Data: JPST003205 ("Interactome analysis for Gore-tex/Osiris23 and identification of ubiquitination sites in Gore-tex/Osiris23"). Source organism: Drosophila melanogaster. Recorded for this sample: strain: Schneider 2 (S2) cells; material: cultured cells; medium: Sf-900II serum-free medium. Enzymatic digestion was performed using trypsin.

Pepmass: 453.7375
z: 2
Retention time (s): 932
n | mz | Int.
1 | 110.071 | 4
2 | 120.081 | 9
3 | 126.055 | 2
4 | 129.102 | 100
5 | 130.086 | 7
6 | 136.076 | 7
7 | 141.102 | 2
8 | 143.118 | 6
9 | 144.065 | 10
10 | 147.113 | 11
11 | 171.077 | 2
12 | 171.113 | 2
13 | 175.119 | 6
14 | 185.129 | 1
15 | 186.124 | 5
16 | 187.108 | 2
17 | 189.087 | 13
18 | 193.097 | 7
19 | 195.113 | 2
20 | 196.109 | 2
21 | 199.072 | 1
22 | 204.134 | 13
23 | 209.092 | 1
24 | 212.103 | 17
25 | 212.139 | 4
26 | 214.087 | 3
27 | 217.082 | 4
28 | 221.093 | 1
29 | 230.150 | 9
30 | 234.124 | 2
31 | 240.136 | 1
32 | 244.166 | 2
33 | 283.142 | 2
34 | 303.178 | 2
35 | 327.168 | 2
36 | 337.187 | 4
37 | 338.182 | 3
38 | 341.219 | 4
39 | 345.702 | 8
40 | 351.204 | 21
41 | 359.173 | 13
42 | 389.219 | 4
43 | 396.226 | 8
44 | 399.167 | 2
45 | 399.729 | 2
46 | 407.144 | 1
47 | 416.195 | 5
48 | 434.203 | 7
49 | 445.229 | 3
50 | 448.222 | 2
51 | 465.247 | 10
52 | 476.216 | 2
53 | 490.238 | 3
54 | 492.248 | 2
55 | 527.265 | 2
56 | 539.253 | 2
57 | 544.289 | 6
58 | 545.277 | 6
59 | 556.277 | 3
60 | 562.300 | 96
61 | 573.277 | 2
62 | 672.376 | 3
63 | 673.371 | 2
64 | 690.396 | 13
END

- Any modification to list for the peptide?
  No, none.

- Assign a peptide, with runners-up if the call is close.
  DTKPNFGK (prob. 0.99)

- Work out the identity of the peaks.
  120.081 -> Imm-F, 129.102 -> y1-H2O, 130.086 -> y1-NH3, 147.113 -> y1, 186.124 -> y2-H2O, 187.108 -> y2-NH3, 189.087 -> a2, 199.072 -> b2-H2O, 204.134 -> y2, 212.103 -> int PN, 212.139 -> int TK-H2O, 217.082 -> b2, 230.150 -> int TK, 327.168 -> b3-H2O, 337.187 -> y6-NH3 2+, 345.702 -> y6 2+, 351.204 -> y3, 359.173 -> int PNF, 396.226 -> y7 2+, 416.195 -> int PNFG, 445.229 -> precursor-NH3 2+, 448.222 -> y4-NH3, 465.247 -> y4, 539.253 -> b5-NH3, 545.277 -> y5-NH3, 556.277 -> b5, 562.300 -> y5, 673.371 -> y6-NH3, 690.396 -> y6

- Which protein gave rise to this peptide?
  DNA-binding protein modulo (mod, P13469), residues 513 to 520.

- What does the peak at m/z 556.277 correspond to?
  Peak m/z 556.277 -> b5: the first 5 residues (DTKPN), charge 1+.

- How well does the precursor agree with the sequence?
  Computed m/z 453.7376, giving -0.3 ppm error.